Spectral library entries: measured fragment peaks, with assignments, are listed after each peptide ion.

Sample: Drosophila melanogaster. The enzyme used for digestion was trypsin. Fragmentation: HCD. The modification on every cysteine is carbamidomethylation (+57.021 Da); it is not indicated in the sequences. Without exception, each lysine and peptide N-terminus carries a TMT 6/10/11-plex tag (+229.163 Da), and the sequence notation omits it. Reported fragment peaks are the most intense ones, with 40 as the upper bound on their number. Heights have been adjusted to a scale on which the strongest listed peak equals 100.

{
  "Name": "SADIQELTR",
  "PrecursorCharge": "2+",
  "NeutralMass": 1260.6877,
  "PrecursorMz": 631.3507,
  "peaks": [[102.055, 13.9, "immonium E"], [106.114, 8.6], [112.087, 14.4, "immonium R-NH3"], [116.071, 16.1], [120.081, 45.8], [120.736, 10.3], [133.043, 10.3], [136.076, 17.6], [143.118, 17.1], [158.092, 32.8, "y1-NH3"], [165.102, 14.2], [175.119, 82.2, "y1"], [176.160, 14.8], [188.160, 21.2], [201.124, 11.1], [230.171, 100.0, "intact tag"], [230.177, 13.3], [240.098, 8.4, "int. QE-H2O"], [242.150, 16.9, "int. IQ"], [258.108, 10.5, "int. QE"], [259.140, 17.7, "y2-NH3"], [276.065, 10.1], [289.207, 10.7, "a1"], [301.983, 10.4], [315.260, 10.3], [343.254, 14.3], [371.193, 8.0, "int. IQE"], [373.118, 11.7], [388.239, 10.1, "b2"], [389.251, 15.3, "y3"], [503.267, 97.2, "b3"], [578.281, 8.9], [616.351, 22.9, "b4"], [633.378, 12.8], [685.382, 8.1], [744.411, 22.6, "b5"], [759.436, 33.5, "y6"], [845.458, 8.0, "a6"], [873.451, 12.2, "b6"], [1103.569, 15.7]]
}
Probability: 99%

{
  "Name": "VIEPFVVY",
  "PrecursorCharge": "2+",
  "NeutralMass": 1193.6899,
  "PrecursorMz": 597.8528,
  "peaks": [[106.110, 6.4], [106.112, 4.7], [120.081, 19.4, "immonium F"], [132.081, 5.6], [136.076, 22.8, "immonium Y"], [138.595, 6.8], [146.060, 8.1], [159.092, 5.6], [160.737, 8.1], [165.055, 11.5], [182.081, 18.8, "y1"], [188.071, 26.9], [188.643, 5.4], [205.097, 10.6], [213.761, 8.5], [213.768, 16.7], [216.113, 5.2], [224.500, 4.8], [230.170, 50.4, "intact tag"], [230.177, 9.1], [263.122, 4.9], [271.645, 4.8], [301.243, 29.5, "a1"], [329.238, 51.2, "b1"], [365.239, 5.7], [376.276, 12.0], [414.328, 7.9, "a2"], [442.323, 46.4, "b2"], [446.245, 9.9], [539.339, 5.1], [543.370, 14.4, "a3"], [571.365, 100.0, "b3"], [668.417, 24.9, "b4"], [714.365, 4.9], [721.378, 6.2], [731.360, 7.7], [749.371, 5.0], [787.491, 32.9, "a5"], [815.487, 26.6, "b5"], [855.455, 4.7]]
}
Probability: 99%

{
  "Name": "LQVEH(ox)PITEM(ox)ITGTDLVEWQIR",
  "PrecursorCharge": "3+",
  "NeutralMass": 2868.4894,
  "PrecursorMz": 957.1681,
  "peaks": [[110.072, 69.9, "immonium H"], [120.081, 89.4], [133.043, 28.7], [136.076, 64.5], [175.119, 83.2, "y1"], [183.150, 55.0], [213.088, 22.2], [215.140, 22.2], [230.171, 100.0, "intact tag"], [294.182, 25.4], [301.208, 21.7], [329.194, 19.8], [343.255, 32.8, "b1"], [414.292, 22.6], [471.315, 44.0, "b2"], [475.270, 23.2, "b6++"], [517.815, 30.7], [529.318, 92.7], [549.291, 24.2], [570.383, 34.2, "b3"], [573.330, 35.1, "b8-H2O++"], [602.342, 35.0, "y4"], [628.391, 28.1], [662.376, 35.7], [691.400, 43.9], [699.426, 44.0, "b4"], [716.454, 34.5], [729.438, 25.7], [731.381, 27.9, "y5"], [838.469, 63.4], [852.482, 64.9, "b5"], [891.397, 25.8], [932.473, 23.7], [943.539, 32.2, "y7"], [1023.482, 24.7], [1034.624, 20.9], [1175.550, 33.9], [1216.637, 45.8, "y10"], [1317.683, 44.9, "y11"], [1430.770, 20.5, "y12"]]
}
Probability: 90%